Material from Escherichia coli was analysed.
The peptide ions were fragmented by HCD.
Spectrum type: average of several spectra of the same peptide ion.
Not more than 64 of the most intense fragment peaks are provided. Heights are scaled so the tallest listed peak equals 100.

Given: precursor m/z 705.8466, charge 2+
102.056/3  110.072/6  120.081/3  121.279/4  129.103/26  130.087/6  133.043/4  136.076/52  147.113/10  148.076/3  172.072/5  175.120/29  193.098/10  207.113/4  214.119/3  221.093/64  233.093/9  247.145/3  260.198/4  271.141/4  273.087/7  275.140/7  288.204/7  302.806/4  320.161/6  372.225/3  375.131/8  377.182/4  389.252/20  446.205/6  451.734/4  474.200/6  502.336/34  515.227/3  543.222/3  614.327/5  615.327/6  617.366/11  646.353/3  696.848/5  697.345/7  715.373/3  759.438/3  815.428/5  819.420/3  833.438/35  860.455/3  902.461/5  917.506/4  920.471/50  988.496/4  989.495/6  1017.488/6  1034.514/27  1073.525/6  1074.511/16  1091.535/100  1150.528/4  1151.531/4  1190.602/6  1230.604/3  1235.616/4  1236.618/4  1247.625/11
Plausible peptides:
1. YGVGNSESDITLR, near certain
Matched intensity: 75%
Bond coverage: 11 of 12
Assigned peaks:
Imm-E: 102.06
Imm-Y: 136.08
GN internal: 172.07
y1: 175.12
a2: 193.10
GVG internal: 214.12
b2: 221.09
VGN internal: 271.14
y2: 288.20
b3: 320.16
y3-NH3: 372.23
b4: 377.18
y3: 389.25
y8-H2O 2+: 451.73
b5-NH3: 474.20
y4: 502.34
y5: 617.37
prec-H2O 2+: 696.85
prec-H2O 2+ isotope: 697.35
y7-H2O: 815.43
y7: 833.44
y8-H2O: 902.46
y8: 920.47
y9-NH3: 1017.49
y9: 1034.51
y10-H2O: 1073.53
y10-NH3: 1074.51
y10: 1091.54
y11: 1190.60
y12-NH3: 1230.60
y12: 1247.63